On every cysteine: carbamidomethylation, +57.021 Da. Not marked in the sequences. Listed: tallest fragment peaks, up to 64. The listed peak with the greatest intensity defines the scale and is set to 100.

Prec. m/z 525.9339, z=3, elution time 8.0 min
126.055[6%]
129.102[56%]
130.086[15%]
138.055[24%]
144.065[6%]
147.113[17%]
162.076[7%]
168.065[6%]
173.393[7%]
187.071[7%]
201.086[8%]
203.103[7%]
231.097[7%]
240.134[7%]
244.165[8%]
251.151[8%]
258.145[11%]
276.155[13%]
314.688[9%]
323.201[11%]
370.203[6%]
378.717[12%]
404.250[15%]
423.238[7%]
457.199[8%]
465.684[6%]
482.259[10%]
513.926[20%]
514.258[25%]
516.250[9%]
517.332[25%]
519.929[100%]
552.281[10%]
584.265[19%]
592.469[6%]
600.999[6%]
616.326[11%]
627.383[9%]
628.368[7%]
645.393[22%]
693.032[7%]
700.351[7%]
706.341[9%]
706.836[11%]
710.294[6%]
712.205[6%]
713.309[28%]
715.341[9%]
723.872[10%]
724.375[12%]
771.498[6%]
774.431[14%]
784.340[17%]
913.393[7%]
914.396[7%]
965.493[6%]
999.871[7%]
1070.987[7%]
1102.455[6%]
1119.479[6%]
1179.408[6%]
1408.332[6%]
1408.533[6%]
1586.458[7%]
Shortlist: no peptide assigned

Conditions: Sample conditions: organism: human gut microbiota; material: fecal microbes (stool). Protease used: trypsin. Spectra were acquired by HCD fragmentation; the instrument was Orbitrap Fusion.